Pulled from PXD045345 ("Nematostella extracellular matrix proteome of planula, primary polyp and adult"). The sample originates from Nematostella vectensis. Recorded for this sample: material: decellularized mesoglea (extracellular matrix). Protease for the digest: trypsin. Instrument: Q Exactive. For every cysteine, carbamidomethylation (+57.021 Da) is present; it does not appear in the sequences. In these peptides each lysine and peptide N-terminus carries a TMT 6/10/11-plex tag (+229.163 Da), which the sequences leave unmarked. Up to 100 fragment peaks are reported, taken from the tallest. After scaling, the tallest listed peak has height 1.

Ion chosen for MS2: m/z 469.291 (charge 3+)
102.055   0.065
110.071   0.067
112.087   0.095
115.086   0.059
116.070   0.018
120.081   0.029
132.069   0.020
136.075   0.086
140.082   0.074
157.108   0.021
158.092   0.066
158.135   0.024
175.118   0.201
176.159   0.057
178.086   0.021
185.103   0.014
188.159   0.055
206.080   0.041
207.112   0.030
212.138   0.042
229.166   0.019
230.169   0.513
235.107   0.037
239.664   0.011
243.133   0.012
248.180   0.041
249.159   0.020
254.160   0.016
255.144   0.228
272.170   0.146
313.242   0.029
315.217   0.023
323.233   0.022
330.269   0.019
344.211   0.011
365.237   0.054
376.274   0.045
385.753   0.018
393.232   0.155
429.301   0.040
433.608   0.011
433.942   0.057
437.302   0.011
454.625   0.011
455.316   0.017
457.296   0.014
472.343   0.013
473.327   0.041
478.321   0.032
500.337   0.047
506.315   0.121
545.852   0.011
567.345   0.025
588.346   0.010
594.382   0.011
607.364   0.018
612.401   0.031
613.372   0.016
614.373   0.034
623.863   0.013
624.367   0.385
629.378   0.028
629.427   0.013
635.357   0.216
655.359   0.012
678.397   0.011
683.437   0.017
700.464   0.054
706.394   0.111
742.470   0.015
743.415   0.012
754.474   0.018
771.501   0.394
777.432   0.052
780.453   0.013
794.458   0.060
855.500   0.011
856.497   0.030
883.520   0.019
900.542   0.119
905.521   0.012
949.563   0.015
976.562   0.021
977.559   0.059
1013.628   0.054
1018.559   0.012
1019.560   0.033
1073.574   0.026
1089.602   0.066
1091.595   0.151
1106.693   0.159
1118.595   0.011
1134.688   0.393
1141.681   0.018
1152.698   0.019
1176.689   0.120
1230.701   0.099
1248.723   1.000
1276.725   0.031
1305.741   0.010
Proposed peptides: {"YIEAAKPR": "confident, 99%"}
Molecular formula: C59[13C]8H110N14[15N]2O16
Matched intensity: 51%
Cleavages seen: 7 of 7
Taxon: Nematostella vectensis
Measured neutral mass: 1404.851 Da
Residues whose order the peaks leave open: none
Assignments: 102.06 E immonium, 112.09 R-NH3 immonium, 136.08 Y immonium, 157.11 y1-H2O, 158.09 y1-NH3, 175.12 y1, 230.17 intact tag, 254.16 y2-H2O, 255.14 y2-NH3, 272.17 y2, 315.22 y3^2, 365.24 a1, 393.23 b1, 478.32 a2, 500.34 int. AAK, 506.32 b2, 607.36 a3, 612.40 y3-NH3, 629.38 int. EAAK, 629.43 y3, 635.36 b3, 678.40 a4, 683.44 y4-NH3, 700.46 y4, 706.39 b4, 754.47 y5-NH3, 771.50 y5, 777.43 b5, 883.52 y6-NH3, 900.54 y6, 1013.63 y7, 1106.69 a6, 1134.69 b6